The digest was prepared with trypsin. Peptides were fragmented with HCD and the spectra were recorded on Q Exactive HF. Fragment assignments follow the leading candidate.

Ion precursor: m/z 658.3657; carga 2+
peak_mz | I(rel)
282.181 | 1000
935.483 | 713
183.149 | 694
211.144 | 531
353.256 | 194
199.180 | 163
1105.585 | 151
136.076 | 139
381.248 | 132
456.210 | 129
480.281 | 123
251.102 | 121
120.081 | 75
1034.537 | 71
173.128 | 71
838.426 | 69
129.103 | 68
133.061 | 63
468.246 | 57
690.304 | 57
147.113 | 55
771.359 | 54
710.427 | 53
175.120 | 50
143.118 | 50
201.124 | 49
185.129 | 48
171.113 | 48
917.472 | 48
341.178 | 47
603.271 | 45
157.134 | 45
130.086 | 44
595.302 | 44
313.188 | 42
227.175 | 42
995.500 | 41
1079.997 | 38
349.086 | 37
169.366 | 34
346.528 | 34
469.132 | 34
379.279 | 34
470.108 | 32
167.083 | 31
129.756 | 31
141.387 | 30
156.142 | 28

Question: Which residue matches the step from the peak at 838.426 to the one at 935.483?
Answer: For a gap of 97.057, the match is proline (P), with residue mass 97.053.

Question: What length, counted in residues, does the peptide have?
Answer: Its length is 13 residues.

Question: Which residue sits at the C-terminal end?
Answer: Lysine, K.

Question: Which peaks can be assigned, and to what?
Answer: 147.113 [y1 +K]; 480.281 [y4 +FSV]; 595.302 [y5 +D]; 838.426 [y8 +SGV]; 935.483 [y9 +P]; 468.246 [y9++]; 1034.537 [y10 +V]; 1105.585 [y11 +A]; 211.144 [b2 +PI]; 282.181 [b3 +A]; 381.248 [b4 +V]; 129.103 [y1-H2O]; 130.086 [y1-NH3]; 917.472 [y9-H2O]; 183.149 [a2]; 353.256 [a4]; 143.118 [int AV-CO]; 157.134 [int IA-CO]; 171.113 [int AV]; 185.129 [int IA]; 341.178 [int VPSG]; 456.210 [int PSGVD]; 120.081 [immonium F]

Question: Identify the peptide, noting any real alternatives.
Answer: PIAVPSGVDFSVK
ID confidence: very high
Also possible: -